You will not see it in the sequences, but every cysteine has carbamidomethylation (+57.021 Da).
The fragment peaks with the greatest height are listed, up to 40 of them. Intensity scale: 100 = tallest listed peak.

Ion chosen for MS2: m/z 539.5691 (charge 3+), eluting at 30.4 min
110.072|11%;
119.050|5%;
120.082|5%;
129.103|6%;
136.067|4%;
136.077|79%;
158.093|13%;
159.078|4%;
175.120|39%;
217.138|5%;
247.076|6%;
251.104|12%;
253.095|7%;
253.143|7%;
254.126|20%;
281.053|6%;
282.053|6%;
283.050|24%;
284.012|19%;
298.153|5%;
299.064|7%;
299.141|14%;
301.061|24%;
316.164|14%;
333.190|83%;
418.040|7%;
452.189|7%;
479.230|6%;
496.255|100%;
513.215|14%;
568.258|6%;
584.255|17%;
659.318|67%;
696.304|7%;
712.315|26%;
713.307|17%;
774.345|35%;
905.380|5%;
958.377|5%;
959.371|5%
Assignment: M[+15.9949]IHDAQMDYYGTR
Conf.: 0.99
Mass error: +5.9 ppm | From protein: Protein SEC13 homolog (SEC13, P55735) | Position in protein: 15-27 | Precursor neutral mass: 1615.685 Da | Order not shown by the fragments: M1-D4, G11-T12
Fragment annotation:
y1: 175.120
y3: 333.190
y4: 496.255
y5: 659.318
y6: 774.345
y7: 905.380
b4: 513.215
b5: 584.255
b6: 712.315
b8: 958.377
y1-NH3: 158.093
y3-NH3: 316.164
y4-NH3: 479.230
int GT: 159.078
int MD: 247.076
int HD: 253.095
int HDAQ: 452.189
immonium H: 110.072
immonium Y: 136.077

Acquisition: Derived from Homo sapiens. Peptides were fragmented with HCD.